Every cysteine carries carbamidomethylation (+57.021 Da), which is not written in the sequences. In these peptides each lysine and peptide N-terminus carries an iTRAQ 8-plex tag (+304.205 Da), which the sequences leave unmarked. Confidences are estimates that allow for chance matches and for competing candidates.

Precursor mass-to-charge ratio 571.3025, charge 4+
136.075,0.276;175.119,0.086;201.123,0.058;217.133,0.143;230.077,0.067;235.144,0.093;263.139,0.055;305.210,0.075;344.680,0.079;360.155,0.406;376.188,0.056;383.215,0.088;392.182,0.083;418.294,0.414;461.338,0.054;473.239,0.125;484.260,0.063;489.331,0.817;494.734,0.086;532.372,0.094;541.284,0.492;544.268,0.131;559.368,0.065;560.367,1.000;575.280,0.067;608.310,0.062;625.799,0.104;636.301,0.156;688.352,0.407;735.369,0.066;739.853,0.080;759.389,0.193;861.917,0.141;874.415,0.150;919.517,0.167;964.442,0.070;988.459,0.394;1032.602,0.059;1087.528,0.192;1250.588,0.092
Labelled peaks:
- immonium Y, 136.075
- y1, 175.119
- int(ND), 230.077
- int(YV-CO), 235.144
- int(YV), 263.139
- whole tag, 305.210
- y6²⁺, 344.680
- int(PFD), 360.155
- int(FDL), 376.188
- y3, 383.215
- int(DLY), 392.182
- b1, 418.294
- a2, 461.338
- int(PFDL), 473.239
- y4, 484.260
- b2, 489.331
- y9²⁺, 494.734
- a3, 532.372
- y5, 541.284
- y10²⁺, 544.268
- b3, 560.367
- y11²⁺, 625.799
- int(PFDLY), 636.301
- y6, 688.352
- int(PFDLYV), 735.369
- y13²⁺, 739.853
- y7, 759.389
- y15²⁺, 861.917
- y8, 874.415
- b6, 919.517
- y9, 988.459
- b7, 1032.602
- y10, 1087.528
- y11, 1250.588
Best candidate: LAAPFDLYVNDAFGTAHR
Certainty: 99%
Could also be: none
Calculated mass: 2281.1798 Da

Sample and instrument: The sample originates from Phaeodactylum tricornutum. Proteins were proteolysed with trypsin. MS instrument: LTQ Orbitrap Velos.